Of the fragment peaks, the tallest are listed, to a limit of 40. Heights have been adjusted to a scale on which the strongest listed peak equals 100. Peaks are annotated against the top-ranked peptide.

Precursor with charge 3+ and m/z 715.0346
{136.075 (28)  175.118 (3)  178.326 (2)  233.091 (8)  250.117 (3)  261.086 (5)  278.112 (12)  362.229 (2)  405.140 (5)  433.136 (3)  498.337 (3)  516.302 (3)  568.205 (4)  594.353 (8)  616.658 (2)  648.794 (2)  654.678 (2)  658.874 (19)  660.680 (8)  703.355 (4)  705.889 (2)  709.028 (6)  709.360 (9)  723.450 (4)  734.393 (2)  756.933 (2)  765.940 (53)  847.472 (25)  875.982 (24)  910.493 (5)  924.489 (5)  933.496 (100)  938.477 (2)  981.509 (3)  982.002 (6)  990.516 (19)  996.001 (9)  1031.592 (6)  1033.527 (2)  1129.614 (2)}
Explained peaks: 175.118: y1 | 498.337: y4 | 723.450: y6 | 362.229: y6++ | 1031.592: y9 | 516.302: y9++ | 594.353: y10++ | 658.874: y11++ | 765.940: y13++ | 847.472: y14++ | 875.982: y15++ | 933.496: y16++ | 990.516: y17++ | 660.680: y17+++ | 278.112: b2 | 756.933: y13-H2O++ | 924.489: y16-H2O++ | 981.509: y17-H2O++ | 982.002: y17-NH3++ | 261.086: b2-NH3 | 433.136: b4-NH3 | 250.117: a2 | 709.028: p-H2O+++ | 709.360: p-NH3+++ | 136.075: immonium Y
Matches: {"YNN(deam)GYTLERPPNPQPLLR": "confident, 99%"}
Molecular formula: C96H147N27O29 | Theoretical neutral mass: 2142.0858 Da | Mass error: -1.8 ppm | Intensity explained: 88% | Bonds covered: 11 of 17 | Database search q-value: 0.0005 | Organism: Rhodotorula toruloides | Measured neutral mass: 2142.082 Da | Residues the ladder does not order: T6-L7, P10-N12, P13-Q14, P15-L17

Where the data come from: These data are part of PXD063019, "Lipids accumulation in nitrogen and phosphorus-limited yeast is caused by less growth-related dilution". Organisms in this study: Yarrowia lipolytica and Rhodotorula toruloides. Recorded for this sample: strain: IFO0880; material: cells; method: label-free data-dependent acquisition, Orbitrap Fusion Lumos. Cleavage enzyme: trypsin. The spectra were recorded with HCD fragmentation.